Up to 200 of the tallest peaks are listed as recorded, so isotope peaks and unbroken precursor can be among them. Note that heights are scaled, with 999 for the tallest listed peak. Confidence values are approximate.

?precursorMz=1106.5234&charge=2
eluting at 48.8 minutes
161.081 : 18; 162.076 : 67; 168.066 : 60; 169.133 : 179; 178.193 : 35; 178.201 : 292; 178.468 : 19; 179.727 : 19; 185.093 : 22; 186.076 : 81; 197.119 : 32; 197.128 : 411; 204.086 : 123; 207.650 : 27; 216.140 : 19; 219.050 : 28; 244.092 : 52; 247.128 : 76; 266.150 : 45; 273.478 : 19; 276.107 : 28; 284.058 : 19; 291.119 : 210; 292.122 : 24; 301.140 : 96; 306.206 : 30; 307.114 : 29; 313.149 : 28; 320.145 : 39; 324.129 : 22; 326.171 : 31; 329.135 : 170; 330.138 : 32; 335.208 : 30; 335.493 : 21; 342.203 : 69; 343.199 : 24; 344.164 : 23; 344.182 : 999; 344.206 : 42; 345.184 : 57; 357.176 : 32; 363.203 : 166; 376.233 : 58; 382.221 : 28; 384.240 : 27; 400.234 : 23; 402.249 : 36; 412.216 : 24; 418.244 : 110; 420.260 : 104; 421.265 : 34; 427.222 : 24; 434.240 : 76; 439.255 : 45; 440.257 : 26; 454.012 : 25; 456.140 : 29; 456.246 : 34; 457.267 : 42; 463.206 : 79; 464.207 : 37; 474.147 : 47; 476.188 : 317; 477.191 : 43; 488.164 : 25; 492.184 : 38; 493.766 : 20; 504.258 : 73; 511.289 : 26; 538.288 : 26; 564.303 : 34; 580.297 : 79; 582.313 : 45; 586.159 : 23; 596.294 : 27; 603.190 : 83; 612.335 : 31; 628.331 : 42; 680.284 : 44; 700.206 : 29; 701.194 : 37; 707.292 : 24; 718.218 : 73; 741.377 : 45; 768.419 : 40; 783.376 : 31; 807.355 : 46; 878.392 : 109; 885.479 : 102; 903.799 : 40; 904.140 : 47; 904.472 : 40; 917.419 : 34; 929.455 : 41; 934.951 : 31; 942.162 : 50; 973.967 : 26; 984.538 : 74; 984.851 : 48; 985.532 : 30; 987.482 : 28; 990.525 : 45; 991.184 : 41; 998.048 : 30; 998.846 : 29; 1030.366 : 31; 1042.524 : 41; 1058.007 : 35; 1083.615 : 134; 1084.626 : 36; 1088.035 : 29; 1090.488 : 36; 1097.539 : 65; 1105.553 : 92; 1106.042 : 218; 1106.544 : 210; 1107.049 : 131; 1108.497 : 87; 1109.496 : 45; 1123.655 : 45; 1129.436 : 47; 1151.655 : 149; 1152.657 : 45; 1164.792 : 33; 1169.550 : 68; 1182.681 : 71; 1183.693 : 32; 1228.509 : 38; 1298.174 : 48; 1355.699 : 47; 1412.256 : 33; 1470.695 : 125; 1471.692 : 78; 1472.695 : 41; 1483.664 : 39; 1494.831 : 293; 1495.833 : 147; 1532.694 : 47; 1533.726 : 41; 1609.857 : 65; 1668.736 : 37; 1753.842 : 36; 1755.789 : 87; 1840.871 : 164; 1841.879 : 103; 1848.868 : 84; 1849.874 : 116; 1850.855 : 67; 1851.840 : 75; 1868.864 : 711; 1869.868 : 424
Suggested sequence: DDENEDPSQVVVRANSIPVE
Reliability: very high
PTMs: none
Molecular formula: C91H146N26O38
Calculated mass: 2211.0291 Da
Bond coverage: 12 of 19
From protein: Hyaluronan/mRNA-binding protein domain-containing protein (LOC112293191, A9U338)
Protein positions: 12-31
Protein's organism: Physcomitrium patens
Peaks accounted for: 247.13 y2, 313.15 int. PSQ, 326.17 y3-H2O, 344.18 y3, 345.18 y3 M+1, 439.26 y4-H2O, 440.26 y4-H2O M+1, 456.14 b4-H2O, 457.27 y4, 474.15 b4, 488.16 int. DENE, 511.29 int. PSQVV, 586.16 b5-NH3, 603.19 b5, 700.21 b6-H2O, 701.19 b6-NH3, 718.22 b6, 878.39 b16²⁺, 885.48 y8, 934.95 b17²⁺, 984.54 y9, 1030.37 b9, 1083.62 y10, 1084.63 y10 M+1, 1129.44 b10, 1182.68 y11, 1183.69 y11 M+1, 1228.51 b11, 1483.66 b13, 1494.83 y14, 1495.83 y14 M+1, 1609.86 y15, 1668.74 b15, 1755.79 b16, 1840.87 a17, 1841.88 a17 M+1, 1868.86 b17, 1869.87 b17 M+1

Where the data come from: Derived from Physcomitrium patens. Experimental condition: material: gametophore; extract: endogenous peptides. The peptides under study were measured in the absence of a protease digestion step. Precursors were fragmented using HCD; instrument: Q Exactive HF.